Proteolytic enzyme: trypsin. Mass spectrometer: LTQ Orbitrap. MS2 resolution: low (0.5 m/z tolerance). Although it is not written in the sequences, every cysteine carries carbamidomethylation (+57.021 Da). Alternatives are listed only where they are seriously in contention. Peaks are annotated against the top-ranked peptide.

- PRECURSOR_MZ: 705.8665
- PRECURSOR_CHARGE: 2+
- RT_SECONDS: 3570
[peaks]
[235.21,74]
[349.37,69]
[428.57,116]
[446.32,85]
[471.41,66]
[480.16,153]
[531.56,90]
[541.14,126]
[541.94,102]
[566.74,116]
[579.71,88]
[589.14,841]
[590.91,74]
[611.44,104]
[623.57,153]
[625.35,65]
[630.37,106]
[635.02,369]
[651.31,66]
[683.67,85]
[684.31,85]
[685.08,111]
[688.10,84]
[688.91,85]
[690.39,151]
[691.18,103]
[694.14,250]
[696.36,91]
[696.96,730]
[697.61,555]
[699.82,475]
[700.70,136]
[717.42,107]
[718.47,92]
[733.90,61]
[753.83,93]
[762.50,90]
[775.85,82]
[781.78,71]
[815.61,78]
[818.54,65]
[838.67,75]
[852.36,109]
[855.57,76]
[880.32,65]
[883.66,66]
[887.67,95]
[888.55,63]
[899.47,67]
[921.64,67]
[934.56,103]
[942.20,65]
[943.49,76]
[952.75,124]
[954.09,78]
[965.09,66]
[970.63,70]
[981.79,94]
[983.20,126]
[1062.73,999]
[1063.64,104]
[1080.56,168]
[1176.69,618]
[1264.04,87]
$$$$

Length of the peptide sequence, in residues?
13 residues in total.

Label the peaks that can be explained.
b2 = 235.21; b3 = 349.37; y4 or b4 = 446.32; y11++ = 589.14; y6 = 630.37; b6 = 694.14; parent-H2O++ = 696.96; y7 = 717.42; y8 = 818.54; b8 = 852.36; y10 = 1062.73; y10 isotope = 1063.64; b10 = 1080.56; y11 = 1176.69

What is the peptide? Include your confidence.
SFNPFTSALDALK [confident]